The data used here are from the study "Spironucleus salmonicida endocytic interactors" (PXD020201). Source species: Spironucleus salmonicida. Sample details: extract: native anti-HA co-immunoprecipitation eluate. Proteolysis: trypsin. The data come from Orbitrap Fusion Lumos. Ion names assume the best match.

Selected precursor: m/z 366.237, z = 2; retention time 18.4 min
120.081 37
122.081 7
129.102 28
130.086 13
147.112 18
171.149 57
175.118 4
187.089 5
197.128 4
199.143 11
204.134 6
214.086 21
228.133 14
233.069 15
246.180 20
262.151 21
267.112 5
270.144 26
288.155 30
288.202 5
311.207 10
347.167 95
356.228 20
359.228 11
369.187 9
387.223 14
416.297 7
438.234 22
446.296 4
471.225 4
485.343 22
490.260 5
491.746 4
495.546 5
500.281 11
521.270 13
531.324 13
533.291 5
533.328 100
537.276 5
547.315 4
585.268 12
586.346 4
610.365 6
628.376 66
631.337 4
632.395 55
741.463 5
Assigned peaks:
mz,ion
129.10,y1-18
130.09,y1-17
147.11,y1
171.15,a2
199.14,b2
246.18,y2
270.14,internal SSL-18
288.16,internal SSL
387.22,internal VSSL
446.30,y4
533.33,y5
632.40,y6
Top candidate: VVSSLVK 0.98
Mods: none | Monoisotopic mass: 730.4589 Da | Share of listed intensity explained: 43% | Cleavages seen: 5 of 6 | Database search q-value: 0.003 | Protein match: Kinesin-associated protein (SS50377_13441, V6LQW3) | Protein positions: 188-194 | Protein's organism: Spironucleus salmonicida | Measured neutral mass: 730.459 Da